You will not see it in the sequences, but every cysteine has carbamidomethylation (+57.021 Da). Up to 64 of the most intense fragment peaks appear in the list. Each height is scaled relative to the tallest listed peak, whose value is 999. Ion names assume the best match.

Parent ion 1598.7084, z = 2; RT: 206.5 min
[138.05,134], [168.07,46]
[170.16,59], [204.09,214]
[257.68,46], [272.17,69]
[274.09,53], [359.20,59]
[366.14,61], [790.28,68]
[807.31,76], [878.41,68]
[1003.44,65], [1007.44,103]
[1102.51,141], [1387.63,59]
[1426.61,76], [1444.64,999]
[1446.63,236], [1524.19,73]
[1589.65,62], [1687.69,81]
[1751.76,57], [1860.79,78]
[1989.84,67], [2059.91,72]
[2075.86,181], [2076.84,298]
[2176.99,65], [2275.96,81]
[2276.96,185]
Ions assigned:
  272.17 y2
  359.20 y3
  790.28 b7-NH3
  807.31 b7
  878.41 y8
  1003.44 b9-H2O
  1007.44 y9
  1102.51 b10-H2O
  1426.61 y13-H2O
  1444.64 y13
  1751.76 b16
  2075.86 y19
  2275.96 y21
  2276.96 y21 M+1
Possible identities:
#1 DNSDFDLLTVSETANEPPQDEGNSFNSPR selected as M+1 - very likely
Modifications: none; Calculated mass: 3194.3912 Da; Share of listed intensity explained: 57%; Bond coverage: 8 of 28; Source protein: Eukaryotic translation initiation factor 3 subunit D (EIF3D, O15371); Species: Homo sapiens

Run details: The sample was obtained from Homo sapiens. Sample conditions: fraction: 09. Cleavage enzyme: trypsin. Ion dissociation was performed by HCD.